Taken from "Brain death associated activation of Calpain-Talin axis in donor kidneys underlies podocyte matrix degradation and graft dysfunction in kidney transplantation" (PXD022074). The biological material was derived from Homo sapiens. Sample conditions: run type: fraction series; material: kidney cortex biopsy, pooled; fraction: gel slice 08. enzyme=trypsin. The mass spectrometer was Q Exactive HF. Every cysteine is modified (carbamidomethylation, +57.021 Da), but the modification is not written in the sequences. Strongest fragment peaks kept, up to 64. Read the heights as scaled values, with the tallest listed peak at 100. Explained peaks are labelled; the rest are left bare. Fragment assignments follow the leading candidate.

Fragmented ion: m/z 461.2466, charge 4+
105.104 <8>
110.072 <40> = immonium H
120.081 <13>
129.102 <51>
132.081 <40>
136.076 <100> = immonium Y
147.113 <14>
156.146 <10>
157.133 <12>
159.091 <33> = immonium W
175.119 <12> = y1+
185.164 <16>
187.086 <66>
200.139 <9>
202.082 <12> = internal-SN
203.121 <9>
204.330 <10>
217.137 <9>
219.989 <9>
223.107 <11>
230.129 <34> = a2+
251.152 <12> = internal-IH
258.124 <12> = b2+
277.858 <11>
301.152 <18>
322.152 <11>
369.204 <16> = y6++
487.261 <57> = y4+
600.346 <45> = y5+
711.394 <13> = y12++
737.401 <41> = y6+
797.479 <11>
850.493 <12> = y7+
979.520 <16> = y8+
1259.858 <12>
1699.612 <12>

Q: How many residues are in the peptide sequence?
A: It has 15 residues.

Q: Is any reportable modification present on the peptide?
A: No.

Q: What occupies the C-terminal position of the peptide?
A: Arginine, i.e. R.

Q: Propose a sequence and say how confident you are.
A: AWYSNIKEIHITNPR
Conf.: almost certain, 99%

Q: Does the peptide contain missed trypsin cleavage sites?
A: 1, after K7.